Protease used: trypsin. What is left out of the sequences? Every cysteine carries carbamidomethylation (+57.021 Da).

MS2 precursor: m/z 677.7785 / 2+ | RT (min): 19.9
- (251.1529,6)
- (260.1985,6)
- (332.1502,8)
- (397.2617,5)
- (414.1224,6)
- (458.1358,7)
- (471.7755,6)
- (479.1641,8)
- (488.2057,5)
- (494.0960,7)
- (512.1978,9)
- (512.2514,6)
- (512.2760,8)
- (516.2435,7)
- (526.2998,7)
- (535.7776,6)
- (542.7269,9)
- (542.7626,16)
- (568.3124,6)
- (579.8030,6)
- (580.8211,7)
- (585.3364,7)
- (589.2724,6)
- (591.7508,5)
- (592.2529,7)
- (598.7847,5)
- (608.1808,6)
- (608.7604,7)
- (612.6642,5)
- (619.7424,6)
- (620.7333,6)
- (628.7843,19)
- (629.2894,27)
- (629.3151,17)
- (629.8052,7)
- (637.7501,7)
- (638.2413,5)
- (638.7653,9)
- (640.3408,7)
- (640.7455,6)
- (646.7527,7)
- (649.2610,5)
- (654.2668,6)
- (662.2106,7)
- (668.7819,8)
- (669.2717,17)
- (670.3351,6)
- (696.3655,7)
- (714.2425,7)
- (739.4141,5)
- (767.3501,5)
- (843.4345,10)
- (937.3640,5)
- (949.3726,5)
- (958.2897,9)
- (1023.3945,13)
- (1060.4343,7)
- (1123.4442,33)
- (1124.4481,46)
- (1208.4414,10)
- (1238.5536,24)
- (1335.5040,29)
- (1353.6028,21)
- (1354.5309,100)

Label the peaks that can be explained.
y2 260.1985
y3 397.2617
y4 526.2998
y5 640.3408
y10++ 591.7508
y11++ 649.2610
b9 958.2897
b11 1208.4414
y10-H3PO4++ 542.7626
y11-NH3++ 640.7455
b5-NH3 494.0960
parent-H3PO4++ 628.7843
parent-H2O++ 668.7819
parent-NH3++ 669.2717
y10++ 13C 592.2529
parent-H3PO4++ 13C 629.2894

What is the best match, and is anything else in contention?
GDGNS(ph)GFNEHLK
How sure: very strong, 99%

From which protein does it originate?
TP53-binding protein 1 (TP53BP1, Q12888), residues 74 to 85.

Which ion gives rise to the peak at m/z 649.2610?
Assignment for m/z 649.2610: y11++, i.e. the last 11 residues (DGNSGFNEHLK), charge 2+.